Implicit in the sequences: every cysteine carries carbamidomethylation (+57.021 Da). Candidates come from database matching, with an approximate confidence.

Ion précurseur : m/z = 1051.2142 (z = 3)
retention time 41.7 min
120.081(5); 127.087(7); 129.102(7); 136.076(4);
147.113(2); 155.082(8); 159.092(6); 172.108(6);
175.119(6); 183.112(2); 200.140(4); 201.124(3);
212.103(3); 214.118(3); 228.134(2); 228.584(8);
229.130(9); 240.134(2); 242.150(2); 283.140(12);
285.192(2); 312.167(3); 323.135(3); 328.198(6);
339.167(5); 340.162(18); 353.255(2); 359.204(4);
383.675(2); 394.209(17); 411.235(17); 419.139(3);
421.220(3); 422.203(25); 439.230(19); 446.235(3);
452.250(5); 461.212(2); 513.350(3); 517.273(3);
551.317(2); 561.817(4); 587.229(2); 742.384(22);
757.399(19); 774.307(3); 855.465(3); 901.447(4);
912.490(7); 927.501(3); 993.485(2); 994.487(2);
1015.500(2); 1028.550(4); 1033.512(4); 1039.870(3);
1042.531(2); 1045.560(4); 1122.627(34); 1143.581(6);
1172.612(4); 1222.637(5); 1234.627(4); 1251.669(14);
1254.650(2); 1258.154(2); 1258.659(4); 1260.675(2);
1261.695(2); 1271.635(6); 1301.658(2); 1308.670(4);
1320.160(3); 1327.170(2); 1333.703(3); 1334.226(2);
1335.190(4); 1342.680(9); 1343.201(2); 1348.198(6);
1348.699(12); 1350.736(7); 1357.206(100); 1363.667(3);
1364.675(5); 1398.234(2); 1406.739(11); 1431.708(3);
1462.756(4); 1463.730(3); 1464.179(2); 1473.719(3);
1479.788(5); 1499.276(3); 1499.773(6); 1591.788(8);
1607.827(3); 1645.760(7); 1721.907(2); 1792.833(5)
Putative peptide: GPGQVPTATSALSLELQEVEPLGLPQASPSR plus a sodium ion in place of a proton (+21.982 Da), site not determined
Match confidence: 0.90
Protein match: Enhancer of mRNA-decapping protein 4 (EDC4, Q6P2E9)
Residues: 696-726
Protein's organism: Homo sapiens
Measured neutral mass: 3150.621 Da
Marked peaks:
- a2, 127.09
- b2, 155.08
- y1, 175.12
- internal LS-H2O, 183.11
- internal QV-CO, 200.14
- internal LS, 201.12
- b3, 212.10
- internal QV, 228.13
- internal LQ, 242.15
- internal PGQ, 283.14
- a4, 312.17
- b4-NH3, 323.14
- b4, 340.16
- y3, 359.20
- a5, 411.24
- b5-H2O, 421.22
- b5-NH3, 422.20
- b5, 439.23
- y4, 446.24
- y5, 517.27
- y11^2, 561.82
- y7, 742.38
- y8, 855.47
- y9, 912.49
- y11, 1122.63
- y23^2, 1222.64
- y12, 1251.67
- y24^2, 1258.15
- y24^2 iso1, 1258.66
- y25^2, 1308.67
- y13-NH3, 1333.70
- y26-H2O^2, 1348.20
- y26-NH3^2, 1348.70
- y13, 1350.74
- y26^2, 1357.21
- y27-NH3^2, 1398.23
- y27^2, 1406.74
- b15, 1431.71
- y14-NH3, 1462.76
- y14, 1479.79
- y29^2, 1499.28
- y29^2 iso1, 1499.77
- y15, 1607.83

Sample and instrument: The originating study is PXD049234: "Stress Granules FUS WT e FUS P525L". The sample analysed here came from Homo sapiens. The study characterises the protein content of stress granules in a neural human cell model carrying wild-type FUS or the ALS-linked FUS P525L mutant. Stress granules induced by arsenite were immunoprecipitated through GFP-tagged G3BP1, with beads-only controls, in triplicate. Arsenite-induced stress granules enriched by mild lysis and differential centrifugation, immunoprecipitated via GFP-G3BP1 on magnetic beads; on-bead reduction, alkylation, digestion, desalting; LC-MS/MS on Orbitrap Exploris 480, positive ESI. Sample details: material: stress granule immunoprecipitate; genotype: FUS wild type; treatment: anti-GFP pull-down (GFP-G3BP1); stress: sodium arsenite 0.5 mM. The enzyme used for digestion was trypsin. These are HCD spectra acquired on Orbitrap Exploris 480.